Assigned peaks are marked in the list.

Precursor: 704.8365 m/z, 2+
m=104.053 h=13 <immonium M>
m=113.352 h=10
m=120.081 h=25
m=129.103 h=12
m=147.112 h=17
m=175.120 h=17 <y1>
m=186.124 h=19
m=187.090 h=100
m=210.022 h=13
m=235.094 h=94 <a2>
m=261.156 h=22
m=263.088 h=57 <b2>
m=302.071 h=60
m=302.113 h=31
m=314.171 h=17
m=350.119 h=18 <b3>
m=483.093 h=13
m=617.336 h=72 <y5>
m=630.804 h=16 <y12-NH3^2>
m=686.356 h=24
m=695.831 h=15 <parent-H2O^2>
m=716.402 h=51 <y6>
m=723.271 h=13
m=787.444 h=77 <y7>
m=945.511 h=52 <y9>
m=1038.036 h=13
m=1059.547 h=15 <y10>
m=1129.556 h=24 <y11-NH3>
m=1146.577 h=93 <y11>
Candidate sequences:
1) MMSNGTAVNNTIR, probability 99%
Theoretical neutral mass: 1407.6599 Da | Precursor error: -1.0 ppm | Explained intensity: 61% | Cleavages seen: 7 of 12 | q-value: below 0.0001 | Protein match: MFS transporter (BSQ49_11690, A0A3S6QRV0) | Location: 393-405

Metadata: Recorded for this sample: organism: Liquorilactobacillus hordei; strain: TMW 1.1822; material: whole culture cells; treatment: none (single culture); time: 10 hour; medium: water kefir medium. The protease used was trypsin. The mass spectrometer used was Q Exactive HF, with HCD as the fragmentation method.